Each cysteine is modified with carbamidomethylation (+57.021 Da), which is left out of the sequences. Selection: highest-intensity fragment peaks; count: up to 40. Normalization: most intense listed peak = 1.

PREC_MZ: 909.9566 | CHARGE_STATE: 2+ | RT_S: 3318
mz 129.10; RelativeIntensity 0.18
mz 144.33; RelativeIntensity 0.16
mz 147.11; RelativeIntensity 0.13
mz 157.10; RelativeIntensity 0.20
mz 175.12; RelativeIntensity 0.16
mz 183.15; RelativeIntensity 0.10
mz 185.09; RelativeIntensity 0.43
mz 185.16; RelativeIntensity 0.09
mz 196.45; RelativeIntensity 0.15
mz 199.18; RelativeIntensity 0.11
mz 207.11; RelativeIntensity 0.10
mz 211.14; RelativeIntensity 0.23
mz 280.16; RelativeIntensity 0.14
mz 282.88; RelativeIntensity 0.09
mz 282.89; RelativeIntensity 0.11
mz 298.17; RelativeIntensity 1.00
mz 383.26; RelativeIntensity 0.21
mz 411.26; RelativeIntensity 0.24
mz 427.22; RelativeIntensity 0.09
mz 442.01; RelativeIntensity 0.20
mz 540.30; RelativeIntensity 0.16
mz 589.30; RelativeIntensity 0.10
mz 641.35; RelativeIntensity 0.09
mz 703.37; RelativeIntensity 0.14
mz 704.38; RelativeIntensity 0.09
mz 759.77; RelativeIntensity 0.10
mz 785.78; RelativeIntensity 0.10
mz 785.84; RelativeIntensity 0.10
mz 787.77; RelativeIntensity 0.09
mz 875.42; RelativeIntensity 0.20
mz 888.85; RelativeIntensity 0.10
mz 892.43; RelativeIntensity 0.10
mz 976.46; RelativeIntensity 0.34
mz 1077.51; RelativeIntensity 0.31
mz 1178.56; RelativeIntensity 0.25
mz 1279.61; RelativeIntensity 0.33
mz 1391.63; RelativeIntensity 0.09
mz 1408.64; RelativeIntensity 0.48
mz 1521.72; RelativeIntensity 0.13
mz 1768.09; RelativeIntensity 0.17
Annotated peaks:
298.17: b3+
1408.64: y13+
185.09: b2+
976.46: y9+
1279.61: y12+
1077.51: y10+
1178.56: y11+
411.26: b4+
211.14: internal PL
383.26: a4+
157.10: a2+
875.42: y8+
129.10: y1-H2O+
540.30: b5+
703.37: y6+
280.16: b3-H2O+
147.11: y1+
1521.72: y14+
183.15: internal PL-CO
641.35: b6+
ID: SPLIETTTTGDNNQSLK (prob. 99%)
Molecular formula: C75H127N21O31
Mass error: -1.1 ppm
Explained intensity: 70%
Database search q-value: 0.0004
From protein: Protein phosphatase 1 regulatory subunit (PPP1R12A, A0A671XEX0)
Species: Sparus aurata

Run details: Species of origin: Sparus aurata. Recorded for this sample: material: skin mucus; treatment: repeated net-handling. Digestion: trypsin. The mass spectrometer was Q Exactive.